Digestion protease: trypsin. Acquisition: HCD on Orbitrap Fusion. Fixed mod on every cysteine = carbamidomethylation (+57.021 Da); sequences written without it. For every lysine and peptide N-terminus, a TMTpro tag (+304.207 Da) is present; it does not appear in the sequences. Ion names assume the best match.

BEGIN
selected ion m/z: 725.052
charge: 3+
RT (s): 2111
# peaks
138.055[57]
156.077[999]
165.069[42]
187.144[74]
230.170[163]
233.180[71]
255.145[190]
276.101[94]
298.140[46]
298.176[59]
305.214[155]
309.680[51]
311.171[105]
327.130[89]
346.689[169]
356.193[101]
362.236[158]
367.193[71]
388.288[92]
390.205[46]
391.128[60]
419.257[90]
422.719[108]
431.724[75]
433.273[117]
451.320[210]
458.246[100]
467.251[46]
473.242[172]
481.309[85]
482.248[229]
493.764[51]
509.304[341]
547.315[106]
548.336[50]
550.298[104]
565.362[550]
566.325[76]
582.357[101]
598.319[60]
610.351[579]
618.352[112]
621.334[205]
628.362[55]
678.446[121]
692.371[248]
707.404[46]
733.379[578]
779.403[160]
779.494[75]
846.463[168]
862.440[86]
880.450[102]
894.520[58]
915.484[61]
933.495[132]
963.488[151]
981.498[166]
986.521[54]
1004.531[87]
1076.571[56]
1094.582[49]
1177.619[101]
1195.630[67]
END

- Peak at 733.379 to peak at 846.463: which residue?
  The peaks are 113.084 apart, matching leucine or isoleucine (L/I) with residue mass 113.084.

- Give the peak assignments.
  451.320 (y1 +K), 565.362 (y2 +N), 678.446 (y3 +I), 779.494 (y4 +T), 894.520 (y5 +D), 433.273 (b1 +Q), 547.315 (b2 +N), 618.352 (b3 +A), 733.379 (b4 +D), 846.463 (b5 +I), 933.495 (b6 +S), 1004.531 (b7 +A), 548.336 (y2-NH3), 915.484 (b6-H2O), 986.521 (b7-H2O), 391.128 (int M[+15.9949]QD), 305.214 (intact tag)

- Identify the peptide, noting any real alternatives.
  QNADISAM[+15.9949]QDTINK
P(correct): 99%
Close rivals: n/a

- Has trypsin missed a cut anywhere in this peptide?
  There are none.